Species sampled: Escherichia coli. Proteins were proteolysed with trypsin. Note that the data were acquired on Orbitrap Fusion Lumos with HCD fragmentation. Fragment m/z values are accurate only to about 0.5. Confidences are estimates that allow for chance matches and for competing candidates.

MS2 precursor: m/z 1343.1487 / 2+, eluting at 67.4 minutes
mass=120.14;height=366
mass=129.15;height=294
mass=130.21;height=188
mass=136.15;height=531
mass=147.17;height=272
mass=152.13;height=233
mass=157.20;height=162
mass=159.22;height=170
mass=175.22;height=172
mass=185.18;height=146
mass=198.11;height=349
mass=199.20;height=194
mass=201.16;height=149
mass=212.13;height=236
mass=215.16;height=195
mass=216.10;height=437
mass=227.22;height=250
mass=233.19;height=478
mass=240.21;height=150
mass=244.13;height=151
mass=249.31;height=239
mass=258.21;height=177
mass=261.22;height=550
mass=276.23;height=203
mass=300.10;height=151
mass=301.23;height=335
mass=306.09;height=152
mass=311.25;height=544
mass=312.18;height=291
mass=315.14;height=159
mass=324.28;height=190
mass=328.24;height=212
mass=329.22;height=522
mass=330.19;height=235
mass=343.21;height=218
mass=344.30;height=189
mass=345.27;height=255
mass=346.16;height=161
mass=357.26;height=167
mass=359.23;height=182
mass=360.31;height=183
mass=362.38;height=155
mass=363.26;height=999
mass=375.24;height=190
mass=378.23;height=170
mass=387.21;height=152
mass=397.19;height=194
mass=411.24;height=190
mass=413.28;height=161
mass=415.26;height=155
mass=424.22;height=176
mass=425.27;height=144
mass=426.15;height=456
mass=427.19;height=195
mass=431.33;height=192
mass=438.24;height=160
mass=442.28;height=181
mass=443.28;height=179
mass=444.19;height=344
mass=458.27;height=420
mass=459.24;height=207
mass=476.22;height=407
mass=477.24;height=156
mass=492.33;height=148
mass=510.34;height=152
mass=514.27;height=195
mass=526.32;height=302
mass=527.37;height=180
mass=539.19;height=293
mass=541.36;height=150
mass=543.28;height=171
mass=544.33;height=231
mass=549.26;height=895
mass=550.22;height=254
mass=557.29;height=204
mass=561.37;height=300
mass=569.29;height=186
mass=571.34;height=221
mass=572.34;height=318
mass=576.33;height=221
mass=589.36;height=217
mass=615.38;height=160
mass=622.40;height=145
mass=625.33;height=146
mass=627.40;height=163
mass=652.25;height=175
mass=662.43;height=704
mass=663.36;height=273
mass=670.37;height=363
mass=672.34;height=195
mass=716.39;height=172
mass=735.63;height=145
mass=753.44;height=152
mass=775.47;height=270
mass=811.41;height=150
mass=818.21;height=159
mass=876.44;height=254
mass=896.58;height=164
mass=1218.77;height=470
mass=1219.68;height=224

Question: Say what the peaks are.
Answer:
* 129.15 = y(1)-H2O
* 136.15 = immonium Y
* 147.17 = y(1)
* 159.22 = immonium W
* 233.19 = a(2)
* 258.21 = y(2)-H2O
* 261.22 = b(2)
* 276.23 = y(2)
* 345.27 = y(3)-H2O
* 357.26 = b(3)-H2O
* 363.26 = y(3)
* 375.24 = b(3)
* 458.27 = b(4)-H2O
* 476.22 = b(4)
* 477.24 = b(4) isotope
* 549.26 = y(4)
* 550.22 = y(4) isotope
* 561.37 = a(5)
* 571.34 = b(5)-H2O
* 572.34 = b(5)-NH3
* 589.36 = b(5)
* 662.43 = y(5)
* 663.36 = y(5) isotope
* 775.47 = y(6)
* 876.44 = y(7)
* 1218.77 = y(10)
* 1219.68 = y(10) isotope

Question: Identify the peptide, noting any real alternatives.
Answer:
1. FLNTLYTM[Oxidation]GPSPEPNMTILWSEK | firm, 98%